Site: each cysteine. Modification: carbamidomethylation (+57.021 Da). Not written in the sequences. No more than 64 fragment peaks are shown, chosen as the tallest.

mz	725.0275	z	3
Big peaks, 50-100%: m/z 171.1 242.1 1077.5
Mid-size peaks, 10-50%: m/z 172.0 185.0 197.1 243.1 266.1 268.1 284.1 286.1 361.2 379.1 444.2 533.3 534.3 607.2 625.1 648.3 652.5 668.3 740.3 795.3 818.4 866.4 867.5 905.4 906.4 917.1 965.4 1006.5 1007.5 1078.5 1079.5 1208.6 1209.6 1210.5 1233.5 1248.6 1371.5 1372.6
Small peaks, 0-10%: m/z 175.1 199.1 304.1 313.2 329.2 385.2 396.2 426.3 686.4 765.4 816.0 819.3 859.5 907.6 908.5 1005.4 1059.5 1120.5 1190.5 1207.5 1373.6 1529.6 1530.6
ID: AVAVDSTGTYMATSGLDHQLK[Label:13C(6)15N(2)] (99%)
PTMs: a heavy SILAC label on K21 | Molecular formula: C86[13C]6H149N23[15N]2O33S | Monoisotopic mass: 2172.0612 Da | Precursor mass error: -0.3 ppm | Bond coverage: 16 of 20 | Protein: WD repeat-containing protein 46 (WDR46, O15213) | Location: 364-384 | Protein's organism: Homo sapiens | Order not shown by the fragments: A1-V2, G8-T9, G15-L16, L20-K21
Peak assignments: {"b2": 171.1, "b3": 242.1, "y2": 268.1, "a4": 313.2, "y3-17": 379.1, "y3": 396.2, "y4": 533.3, "y4 isotope": 534.3, "y5": 648.3, "y19^3+": 668.3, "y12^2+": 686.4, "y14^2+": 765.4, "y15^2+": 816.0, "y7": 818.4, "y7 isotope": 819.3, "y16^2+": 859.5, "y8": 905.4, "y8 isotope": 906.4, "y17^2+": 917.1, "b10": 965.4, "y9": 1006.5, "y9 isotope": 1007.5, "y10": 1077.5, "y10 isotope": 1078.5, "y11-18": 1190.5, "y11": 1208.6, "y11 isotope": 1209.6, "y12": 1371.5, "y12 isotope": 1372.6, "y14": 1529.6, "y14 isotope": 1530.6}

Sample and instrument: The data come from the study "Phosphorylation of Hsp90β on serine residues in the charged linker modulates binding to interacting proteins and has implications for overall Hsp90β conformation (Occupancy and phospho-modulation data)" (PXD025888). Source organism: Homo sapiens. Instrument used: Orbitrap Fusion. Fragment m/z values are accurate only to about 0.5.